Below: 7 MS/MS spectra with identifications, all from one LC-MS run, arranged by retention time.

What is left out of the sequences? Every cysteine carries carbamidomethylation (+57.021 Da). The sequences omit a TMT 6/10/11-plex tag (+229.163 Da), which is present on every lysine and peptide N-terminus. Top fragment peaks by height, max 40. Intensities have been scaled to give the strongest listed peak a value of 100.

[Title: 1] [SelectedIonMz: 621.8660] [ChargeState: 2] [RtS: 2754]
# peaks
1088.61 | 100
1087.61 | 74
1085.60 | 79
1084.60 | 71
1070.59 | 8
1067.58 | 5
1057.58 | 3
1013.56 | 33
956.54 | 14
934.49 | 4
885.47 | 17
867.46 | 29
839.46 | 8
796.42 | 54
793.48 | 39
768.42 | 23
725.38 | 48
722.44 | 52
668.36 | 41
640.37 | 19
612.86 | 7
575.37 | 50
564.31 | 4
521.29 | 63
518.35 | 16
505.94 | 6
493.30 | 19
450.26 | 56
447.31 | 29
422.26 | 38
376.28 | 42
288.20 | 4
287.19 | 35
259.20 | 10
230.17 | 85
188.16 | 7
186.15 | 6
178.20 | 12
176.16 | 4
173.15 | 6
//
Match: GYAFGAAK
ID confidence: secure, 99%
Ions assigned: tag ion at 230.17, a1 at 259.20, b1 at 287.19, y1 at 376.28, a2 at 422.26, y2 at 447.31, b2 at 450.26, a3 at 493.30, y3 at 518.35, b3 at 521.29, y4 at 575.37, precursor-H2O(2+) at 612.86, a4 at 640.37, b4 at 668.36, y5 at 722.44, b5 at 725.38, a6 at 768.42, y6 at 793.48, b6 at 796.42, a7 at 839.46, b7 at 867.46, y7 at 956.54

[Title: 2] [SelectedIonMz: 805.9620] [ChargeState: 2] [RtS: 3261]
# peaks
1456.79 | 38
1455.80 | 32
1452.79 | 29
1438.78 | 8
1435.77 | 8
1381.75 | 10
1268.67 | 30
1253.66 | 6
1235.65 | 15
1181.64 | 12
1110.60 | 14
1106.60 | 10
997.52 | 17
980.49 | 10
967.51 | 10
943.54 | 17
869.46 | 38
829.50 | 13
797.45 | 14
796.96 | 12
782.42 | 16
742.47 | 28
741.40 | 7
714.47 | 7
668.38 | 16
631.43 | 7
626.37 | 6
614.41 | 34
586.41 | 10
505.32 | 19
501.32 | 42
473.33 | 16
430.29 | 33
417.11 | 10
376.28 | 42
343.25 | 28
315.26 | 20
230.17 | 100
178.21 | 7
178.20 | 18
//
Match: LSALQSNYEK
ID confidence: secure, 99%
Ions assigned: tag ion at 230.17, a1 at 315.26, b1 at 343.25, y1 at 376.28, b2 at 430.29, a3 at 473.33, b3 at 501.32, y2 at 505.32, a4 at 586.41, b4 at 614.41, y3 at 668.38, a5 at 714.47, b5 at 742.47, y4 at 782.42, precursor-H2O(2+) at 796.96, precursor-NH3(2+) at 797.45, b6 at 829.50, y5 at 869.46, b7 at 943.54, y6-NH3 at 980.49, y6 at 997.52, b8 at 1106.60, y7 at 1110.60, y8 at 1181.64, b9 at 1235.65, y9 at 1268.67

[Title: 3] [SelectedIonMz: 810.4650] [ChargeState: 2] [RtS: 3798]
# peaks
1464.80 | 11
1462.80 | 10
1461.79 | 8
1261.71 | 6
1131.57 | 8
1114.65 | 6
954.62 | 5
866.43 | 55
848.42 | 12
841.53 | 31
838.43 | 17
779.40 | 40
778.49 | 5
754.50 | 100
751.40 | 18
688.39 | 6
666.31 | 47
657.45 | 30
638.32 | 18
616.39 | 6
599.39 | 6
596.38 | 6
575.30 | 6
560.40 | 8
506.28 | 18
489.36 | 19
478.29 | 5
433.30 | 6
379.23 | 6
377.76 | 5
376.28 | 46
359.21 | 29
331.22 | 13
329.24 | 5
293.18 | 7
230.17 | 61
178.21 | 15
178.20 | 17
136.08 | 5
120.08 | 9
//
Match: EFCLSPPALK
ID confidence: secure, 99%
Ions assigned: F immonium at 120.08, tag ion at 230.17, a1 at 331.22, b1 at 359.21, y1 at 376.28, y5(2+) at 377.76, internal-PPAL at 379.23, a2 at 478.29, y2 at 489.36, b2 at 506.28, y3 at 560.40, a3 at 638.32, y4 at 657.45, b3 at 666.31, a4 at 751.40, y5 at 754.50, b4 at 779.40, a5 at 838.43, y6 at 841.53, b5-H2O at 848.42, b5 at 866.43, y7 at 954.62, y8 at 1114.65, b8 at 1131.57, y9 at 1261.71

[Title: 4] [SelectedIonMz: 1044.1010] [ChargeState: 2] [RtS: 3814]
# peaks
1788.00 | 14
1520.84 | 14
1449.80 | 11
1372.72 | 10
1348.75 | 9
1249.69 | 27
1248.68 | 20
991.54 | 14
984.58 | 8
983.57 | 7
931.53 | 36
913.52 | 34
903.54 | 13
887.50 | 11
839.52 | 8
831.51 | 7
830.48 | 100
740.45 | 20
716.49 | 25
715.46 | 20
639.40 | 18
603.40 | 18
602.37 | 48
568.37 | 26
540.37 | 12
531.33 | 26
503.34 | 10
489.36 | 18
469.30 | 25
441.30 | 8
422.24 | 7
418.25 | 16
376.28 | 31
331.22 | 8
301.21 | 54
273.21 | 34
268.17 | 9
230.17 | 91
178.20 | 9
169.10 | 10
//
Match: APAVATVGSICDLNLK
ID confidence: secure, 99%
Ions assigned: tag ion at 230.17, internal-PAV at 268.17, a1 at 273.21, b1 at 301.21, y1 at 376.28, a3 at 441.30, b3 at 469.30, y2 at 489.36, a4 at 540.37, b4 at 568.37, y3 at 603.40, b5 at 639.40, y4 at 716.49, b6 at 740.45, y5 at 831.51, b7 at 839.52, b9 at 983.57, b9+i at 984.58, y6 at 991.54, y9 at 1248.68, y9+i at 1249.69

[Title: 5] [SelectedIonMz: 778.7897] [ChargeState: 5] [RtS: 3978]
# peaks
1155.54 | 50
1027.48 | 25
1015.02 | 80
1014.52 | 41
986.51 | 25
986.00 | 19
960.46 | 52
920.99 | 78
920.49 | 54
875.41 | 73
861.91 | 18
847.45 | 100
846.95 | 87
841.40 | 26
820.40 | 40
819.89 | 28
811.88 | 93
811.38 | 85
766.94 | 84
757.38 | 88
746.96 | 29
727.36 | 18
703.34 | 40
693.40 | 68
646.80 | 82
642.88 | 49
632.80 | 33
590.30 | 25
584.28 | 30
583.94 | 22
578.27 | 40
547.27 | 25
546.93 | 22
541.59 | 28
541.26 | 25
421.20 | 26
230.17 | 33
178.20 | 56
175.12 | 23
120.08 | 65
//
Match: EGSSHNWQHITDQIGMFCFTGLKPEQVER
ID confidence: secure, 99%
Ions assigned: F immonium at 120.08, y1 at 175.12, tag ion at 230.17, b6(2+) at 421.20, b12(3+) at 541.26, b12(3+)+i at 541.59, b8(2+) at 578.27, b13(3+) at 583.94, b13(3+)+i at 584.28, b4 at 590.30, y9(2+) at 642.88, b9(2+) at 646.80, y10(2+) at 693.40, b10(2+) at 703.34, b5 at 727.36, y6 at 757.38, y11(2+) at 766.94, b12(2+) at 811.38, b12(2+)+i at 811.88, b6 at 841.40, y12(2+) at 846.95, y12(2+)+i at 847.45, b13(2+) at 875.41, y13(2+) at 920.49, y13(2+)+i at 920.99, b15(2+) at 960.46, y14(2+) at 986.00, y14(2+)+i at 986.51, y15(2+) at 1014.52, y15(2+)+i at 1015.02, b7 at 1027.48, b8 at 1155.54

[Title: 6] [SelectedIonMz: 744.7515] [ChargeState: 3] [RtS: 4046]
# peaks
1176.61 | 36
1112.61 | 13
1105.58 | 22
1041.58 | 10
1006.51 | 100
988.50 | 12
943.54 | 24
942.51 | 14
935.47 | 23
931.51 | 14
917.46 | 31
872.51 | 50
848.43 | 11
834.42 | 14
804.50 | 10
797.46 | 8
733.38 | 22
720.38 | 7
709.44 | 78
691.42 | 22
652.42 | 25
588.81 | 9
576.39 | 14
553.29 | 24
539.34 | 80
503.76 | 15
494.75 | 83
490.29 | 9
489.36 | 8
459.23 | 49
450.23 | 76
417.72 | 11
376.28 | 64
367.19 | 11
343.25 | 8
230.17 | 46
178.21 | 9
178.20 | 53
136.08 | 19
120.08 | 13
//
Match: LM(ox)NETTAVALAYGIYK
ID confidence: secure, 99%
Ions assigned: Y immonium at 136.08, tag ion at 230.17, b1 at 343.25, y1 at 376.28, b2 at 490.29, y2 at 539.34, y3 at 652.42, y4 at 709.44, b4 at 733.38, b5 at 834.42, y5 at 872.51, b6-H2O at 917.46, b6 at 935.47, b7-CH4SO at 942.51, y6 at 943.54, b7-H2O at 988.50, b7 at 1006.51, b8-CH4SO at 1041.58, b8 at 1105.58, b9-CH4SO at 1112.61, b9 at 1176.61

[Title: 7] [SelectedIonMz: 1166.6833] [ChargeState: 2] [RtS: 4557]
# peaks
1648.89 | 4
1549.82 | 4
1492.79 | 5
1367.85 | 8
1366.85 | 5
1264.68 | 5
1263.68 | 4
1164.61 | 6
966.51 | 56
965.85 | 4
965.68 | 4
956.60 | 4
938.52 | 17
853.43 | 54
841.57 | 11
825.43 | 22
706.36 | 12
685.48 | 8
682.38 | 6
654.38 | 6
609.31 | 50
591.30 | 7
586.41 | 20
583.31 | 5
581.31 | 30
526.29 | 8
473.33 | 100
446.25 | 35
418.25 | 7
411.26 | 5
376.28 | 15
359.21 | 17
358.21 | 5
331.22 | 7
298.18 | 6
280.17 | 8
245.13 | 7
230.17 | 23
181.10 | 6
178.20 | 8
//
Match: ESYPFLPTVIDGVVLPK
ID confidence: secure, 99%
Ions assigned: tag ion at 230.17, internal-PF at 245.13, internal-PTV-H2O at 280.17, internal-PTV at 298.18, a1 at 331.22, internal-PFL at 358.21, b1 at 359.21, y1 at 376.28, internal-LPTV at 411.26, a2 at 418.25, b2 at 446.25, y2 at 473.33, internal-PTVID at 526.29, a3 at 581.31, internal-PTVIDG at 583.31, y3 at 586.41, b3-H2O at 591.30, b3 at 609.31, y4 at 685.48, b4 at 706.36, a5 at 825.43, y6 at 841.57, b5 at 853.43, a6 at 938.52, y7 at 956.60, b6 at 966.51, b8 at 1164.61, b9 at 1263.68, b9+i at 1264.68, y11 at 1366.85, y11+i at 1367.85

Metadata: Sampled organism(s): Mus musculus. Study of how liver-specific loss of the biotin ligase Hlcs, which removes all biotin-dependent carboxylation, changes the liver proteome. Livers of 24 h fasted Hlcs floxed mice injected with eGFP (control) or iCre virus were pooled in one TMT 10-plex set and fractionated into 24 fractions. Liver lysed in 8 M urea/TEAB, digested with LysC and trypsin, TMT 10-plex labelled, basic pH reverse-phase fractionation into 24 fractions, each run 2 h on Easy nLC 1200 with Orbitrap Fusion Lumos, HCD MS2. The sample: run type: fraction series; material: liver; genotype: Hlcs floxed; time: 24 h fasted; tmt mix: eGFP-injected control and iCre-injected Hlcs liver knockout; fraction: 10. Proteins were subjected to digestion with trypsin. Setup: Orbitrap Fusion Lumos, HCD.